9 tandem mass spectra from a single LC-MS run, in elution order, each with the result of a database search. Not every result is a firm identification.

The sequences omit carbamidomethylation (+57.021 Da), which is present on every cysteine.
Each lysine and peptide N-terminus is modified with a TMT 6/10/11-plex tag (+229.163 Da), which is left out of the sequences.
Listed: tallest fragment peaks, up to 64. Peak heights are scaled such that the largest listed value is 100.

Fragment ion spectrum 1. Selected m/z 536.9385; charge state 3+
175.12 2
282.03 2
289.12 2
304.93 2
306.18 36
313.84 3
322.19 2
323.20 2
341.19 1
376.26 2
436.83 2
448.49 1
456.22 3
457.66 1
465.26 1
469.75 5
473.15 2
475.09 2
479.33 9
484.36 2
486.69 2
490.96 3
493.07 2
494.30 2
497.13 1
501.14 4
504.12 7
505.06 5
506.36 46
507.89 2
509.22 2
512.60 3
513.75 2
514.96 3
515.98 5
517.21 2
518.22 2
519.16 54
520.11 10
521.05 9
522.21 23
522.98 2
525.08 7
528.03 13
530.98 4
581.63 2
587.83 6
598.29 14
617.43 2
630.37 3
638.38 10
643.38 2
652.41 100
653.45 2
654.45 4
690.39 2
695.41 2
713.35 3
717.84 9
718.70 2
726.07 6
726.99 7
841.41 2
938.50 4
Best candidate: SRPTPQDYEMR
Confidence: 99%
PTMs: only the fixed ones | Monoisotopic mass: 1607.7929 Da | Error: +0.5 ppm | Bonds covered: 7 of 10 | Residues whose order the peaks leave open: S1-T4
Identified fragments:
175.12: y1
306.18: y2
598.29: y4
713.35: y5
841.41: y6
938.50: y7
469.75: y7++
506.36: b7++
587.83: b8++
652.41: b9++
717.84: b10++
456.22: b2-NH3
654.45: b4-NH3

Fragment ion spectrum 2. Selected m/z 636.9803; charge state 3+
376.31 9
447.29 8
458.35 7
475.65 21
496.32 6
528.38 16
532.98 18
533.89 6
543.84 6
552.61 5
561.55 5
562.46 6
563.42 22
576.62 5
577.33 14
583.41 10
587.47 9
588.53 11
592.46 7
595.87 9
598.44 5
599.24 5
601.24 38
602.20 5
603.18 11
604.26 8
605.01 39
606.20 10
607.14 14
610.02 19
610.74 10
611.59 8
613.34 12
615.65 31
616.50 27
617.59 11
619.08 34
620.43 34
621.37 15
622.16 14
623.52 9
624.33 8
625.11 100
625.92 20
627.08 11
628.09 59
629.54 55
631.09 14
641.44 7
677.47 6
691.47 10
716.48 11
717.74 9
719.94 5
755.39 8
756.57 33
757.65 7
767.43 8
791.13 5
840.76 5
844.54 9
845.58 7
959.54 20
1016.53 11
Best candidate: DLEEQDGHDLGAAGPR
Confidence: 99%
PTMs: only the fixed ones | Monoisotopic mass: 1907.9176 Da | Error: +0.8 ppm | Bonds covered: 12 of 15 | Residues whose order the peaks leave open: D1-L2, G14-R16
Identified fragments:
528.38: y6
641.44: y7
756.57: y8
447.29: y9++
458.35: b2
587.47: b3
716.48: b4
844.54: b5
959.54: b6
1016.53: b7
577.33: b8++
691.47: b10++
719.94: b11++
755.39: b12++
791.13: b13++
623.52: y7-H2O
631.09: precursor-H2O+++
757.65: y8 isotope

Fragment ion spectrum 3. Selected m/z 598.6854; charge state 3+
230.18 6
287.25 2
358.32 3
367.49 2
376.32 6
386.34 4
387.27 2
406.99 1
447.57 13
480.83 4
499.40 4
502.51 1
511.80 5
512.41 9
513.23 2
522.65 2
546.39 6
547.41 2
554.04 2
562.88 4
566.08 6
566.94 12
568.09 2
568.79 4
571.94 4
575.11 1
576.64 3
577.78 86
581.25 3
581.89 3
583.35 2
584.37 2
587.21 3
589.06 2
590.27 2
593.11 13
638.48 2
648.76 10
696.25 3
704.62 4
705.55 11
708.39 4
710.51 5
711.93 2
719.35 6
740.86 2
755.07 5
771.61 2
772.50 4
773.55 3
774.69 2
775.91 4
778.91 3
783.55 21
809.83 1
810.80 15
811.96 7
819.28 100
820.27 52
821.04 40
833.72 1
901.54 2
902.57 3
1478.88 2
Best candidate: GVLSGEECKK
Confidence: 90%
PTMs: only the fixed ones | Monoisotopic mass: 1793.0326 Da | Error: +1.0 ppm | Bonds covered: 7 of 9 | Residues whose order the peaks leave open: S4-G5, C8-K9
Identified fragments:
376.32: y1
447.57: y3++
576.64: y5++
648.76: y7++
287.25: b1
386.34: b2
499.40: b3
772.50: b6
901.54: b7
593.11: precursor-H2O+++
387.27: b2 isotope
773.55: b6 isotope

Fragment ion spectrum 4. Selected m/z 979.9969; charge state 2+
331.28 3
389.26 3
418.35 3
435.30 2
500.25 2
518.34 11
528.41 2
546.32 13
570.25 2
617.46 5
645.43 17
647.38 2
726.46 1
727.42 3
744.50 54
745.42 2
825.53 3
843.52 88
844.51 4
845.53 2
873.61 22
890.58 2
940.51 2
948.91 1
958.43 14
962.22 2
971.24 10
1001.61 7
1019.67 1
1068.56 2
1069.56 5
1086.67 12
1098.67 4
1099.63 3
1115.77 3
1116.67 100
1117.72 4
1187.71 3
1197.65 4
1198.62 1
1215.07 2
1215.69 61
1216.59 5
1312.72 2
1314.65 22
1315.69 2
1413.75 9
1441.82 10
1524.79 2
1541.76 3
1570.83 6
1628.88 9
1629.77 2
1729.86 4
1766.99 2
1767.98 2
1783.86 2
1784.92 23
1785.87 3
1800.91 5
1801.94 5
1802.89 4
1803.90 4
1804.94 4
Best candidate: TSQVVEQDVPEEVDR
Confidence: 99%
PTMs: only the fixed ones | Monoisotopic mass: 1957.9796 Da | Error: -0.2 ppm | Bonds covered: 11 of 14 | Residues whose order the peaks leave open: V5-E6, V9-P10, V13-D14
Identified fragments:
389.26: y3
647.38: y5
843.52: y7
958.43: y8
1086.67: y9
1314.65: y11
1413.75: y12
1541.76: y13
1628.88: y14
331.28: b1
418.35: b2
546.32: b3
645.43: b4
873.61: b6
1001.61: b7
1116.67: b8
1312.72: b10
1441.82: b11
1570.83: b12
1784.92: b14
500.25: y4-H2O
825.53: y7-H2O
940.51: y8-H2O
1068.56: y9-H2O
1069.56: y9-NH3
1524.79: y13-NH3
528.41: b3-H2O
1098.67: b8-H2O
1766.99: b14-H2O
617.46: a4
1187.71: a9
518.34: y4 or a3
744.50: b5 or y6
1215.69: y10 or b9
971.24: precursor-H2O++
844.51: y7 isotope
1117.72: b8 isotope
1315.69: y11 isotope
1629.77: y14 isotope
1785.87: b14 isotope

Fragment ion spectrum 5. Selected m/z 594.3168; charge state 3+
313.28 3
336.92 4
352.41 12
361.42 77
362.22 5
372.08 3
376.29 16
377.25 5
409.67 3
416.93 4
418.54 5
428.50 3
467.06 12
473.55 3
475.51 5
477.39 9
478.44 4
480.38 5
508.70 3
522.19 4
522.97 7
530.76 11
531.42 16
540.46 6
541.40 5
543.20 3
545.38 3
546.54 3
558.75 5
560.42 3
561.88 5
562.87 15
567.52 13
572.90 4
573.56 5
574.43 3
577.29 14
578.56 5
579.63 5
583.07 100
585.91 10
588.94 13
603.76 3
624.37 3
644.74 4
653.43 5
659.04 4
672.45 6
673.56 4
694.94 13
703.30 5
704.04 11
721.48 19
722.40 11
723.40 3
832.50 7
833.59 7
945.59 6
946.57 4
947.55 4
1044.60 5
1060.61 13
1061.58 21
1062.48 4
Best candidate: TIDLCNNPM[+15.9949]TK
Confidence: 99%
PTMs: oxidation on M9 | Monoisotopic mass: 1779.9265 Da | Error: +1.2 ppm | Bonds covered: 6 of 10 | Residues whose order the peaks leave open: T1-L4
Identified fragments:
376.29: y1
477.39: y2
624.37: y3
721.48: y4
361.42: y4++
672.45: b4
832.50: b5
1060.61: b7
530.76: b7++
531.42: a3
377.25: y1 isotope
722.40: y4 isotope

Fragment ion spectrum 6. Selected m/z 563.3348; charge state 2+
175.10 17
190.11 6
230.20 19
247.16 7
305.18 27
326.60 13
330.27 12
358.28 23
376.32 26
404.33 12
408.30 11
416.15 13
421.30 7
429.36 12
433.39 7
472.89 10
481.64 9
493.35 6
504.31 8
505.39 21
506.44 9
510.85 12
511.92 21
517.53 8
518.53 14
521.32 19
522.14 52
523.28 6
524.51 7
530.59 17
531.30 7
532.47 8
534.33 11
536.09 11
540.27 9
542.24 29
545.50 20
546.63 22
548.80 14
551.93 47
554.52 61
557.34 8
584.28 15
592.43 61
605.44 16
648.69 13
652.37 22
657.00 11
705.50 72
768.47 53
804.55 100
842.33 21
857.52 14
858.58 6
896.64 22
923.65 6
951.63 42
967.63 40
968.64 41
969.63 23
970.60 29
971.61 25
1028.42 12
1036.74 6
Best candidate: QYAIVFR
Confidence: 99%
PTMs: only the fixed ones | Monoisotopic mass: 1124.6545 Da | Error: +0.5 ppm | Bonds covered: 6 of 6 | Residues whose order the peaks leave open: none
Identified fragments:
175.10: y1
421.30: y3
534.33: y4
605.44: y5
768.47: y6
358.28: b1
521.32: b2
592.43: b3
705.50: b4
804.55: b5
951.63: b6
305.18: y2-NH3
404.33: y3-NH3
504.31: b2-NH3
330.27: a1
493.35: a2
923.65: a6
554.52: precursor-H2O++

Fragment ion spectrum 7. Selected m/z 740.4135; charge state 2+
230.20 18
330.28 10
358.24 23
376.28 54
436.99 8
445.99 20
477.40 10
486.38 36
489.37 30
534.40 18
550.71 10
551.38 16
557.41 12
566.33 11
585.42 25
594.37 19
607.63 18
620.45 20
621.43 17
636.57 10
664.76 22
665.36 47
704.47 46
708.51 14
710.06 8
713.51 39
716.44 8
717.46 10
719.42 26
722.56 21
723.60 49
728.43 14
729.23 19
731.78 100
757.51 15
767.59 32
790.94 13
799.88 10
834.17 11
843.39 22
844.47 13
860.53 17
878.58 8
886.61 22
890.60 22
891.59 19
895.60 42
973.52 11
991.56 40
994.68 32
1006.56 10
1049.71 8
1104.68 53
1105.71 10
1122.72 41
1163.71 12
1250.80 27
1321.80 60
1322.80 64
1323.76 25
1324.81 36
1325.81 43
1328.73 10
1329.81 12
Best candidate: SNYYSFIK
Confidence: 99%
PTMs: only the fixed ones | Monoisotopic mass: 1478.8175 Da | Error: -3.4 ppm | Bonds covered: 7 of 7 | Residues whose order the peaks leave open: none
Identified fragments:
376.28: y1
489.37: y2
636.57: y3
723.60: y4
886.61: y5
1049.71: y6
1163.71: y7
594.37: b3
757.51: b4
991.56: b6
1104.68: b7
358.24: y1-H2O
973.52: b6-H2O
566.33: a3
731.78: precursor-H2O++
1105.71: b7 isotope

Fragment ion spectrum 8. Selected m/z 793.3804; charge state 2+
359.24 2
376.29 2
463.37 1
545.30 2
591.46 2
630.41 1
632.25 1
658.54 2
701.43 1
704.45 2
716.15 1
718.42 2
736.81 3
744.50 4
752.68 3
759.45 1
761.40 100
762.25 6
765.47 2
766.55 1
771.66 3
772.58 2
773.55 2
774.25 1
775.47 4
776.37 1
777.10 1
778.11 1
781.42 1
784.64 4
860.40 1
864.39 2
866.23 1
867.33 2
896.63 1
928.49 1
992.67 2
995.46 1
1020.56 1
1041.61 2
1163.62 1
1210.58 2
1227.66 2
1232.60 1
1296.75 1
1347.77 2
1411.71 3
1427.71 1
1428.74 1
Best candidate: EWLTNFM[+15.9949]EDR
Confidence: 90%
PTMs: oxidation on M7 | Monoisotopic mass: 1584.7445 Da | Error: +1.1 ppm | Bonds covered: 2 of 9 | Residues whose order the peaks leave open: E1-W2, L3-D9
Identified fragments:
545.30: b2
1411.71: b9
1210.58: y9-NH3
992.67: a6
784.64: precursor-H2O++

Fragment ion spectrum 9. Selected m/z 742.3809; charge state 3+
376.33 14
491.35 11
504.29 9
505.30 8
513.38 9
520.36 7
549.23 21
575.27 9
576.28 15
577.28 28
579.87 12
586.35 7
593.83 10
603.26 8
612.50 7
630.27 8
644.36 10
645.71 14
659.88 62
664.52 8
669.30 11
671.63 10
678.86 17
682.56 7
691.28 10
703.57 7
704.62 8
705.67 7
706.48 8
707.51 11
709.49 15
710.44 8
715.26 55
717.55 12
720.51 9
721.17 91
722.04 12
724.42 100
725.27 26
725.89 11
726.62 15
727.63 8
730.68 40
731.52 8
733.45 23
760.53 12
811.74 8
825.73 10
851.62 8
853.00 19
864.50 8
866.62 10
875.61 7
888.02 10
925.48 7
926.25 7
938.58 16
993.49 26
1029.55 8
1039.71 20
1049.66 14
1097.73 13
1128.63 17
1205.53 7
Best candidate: VSGLM[+15.9949]MANHTSISSLFER
Confidence: 70%
Runners-up: VSGLMM[+15.9949]ANHTSISSLFER, 30%
The peaks do not settle the modification site.
Identified fragments for the leading candidate:
851.62: y7
938.58: y8
1039.71: y9
520.36: y9++
586.35: b4
733.45: b5
864.50: b6
1049.66: b8
593.83: b9++
644.36: b10++
888.02: b15++
720.51: y6-H2O

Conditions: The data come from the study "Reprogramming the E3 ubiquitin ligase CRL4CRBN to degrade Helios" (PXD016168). The sample derives from Homo sapiens. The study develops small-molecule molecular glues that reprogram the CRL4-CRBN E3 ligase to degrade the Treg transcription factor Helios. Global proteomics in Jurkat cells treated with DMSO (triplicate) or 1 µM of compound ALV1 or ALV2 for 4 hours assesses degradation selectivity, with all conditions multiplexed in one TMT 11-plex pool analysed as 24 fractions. Conditions of this sample: run type: fraction series; strain: Jurkat; material: cells; health: T-cell acute lymphoblastic leukemia cell line; time: 4 hours; tmt channels: vehicle (DMSO) x3, ALV1 1 µM, ALV2 1 µM; fraction: 13. Peptides were produced with trypsin as the protease. Fragmentation: CID; instrument: Orbitrap Fusion Lumos. Fragment m/z values are accurate only to about 0.5.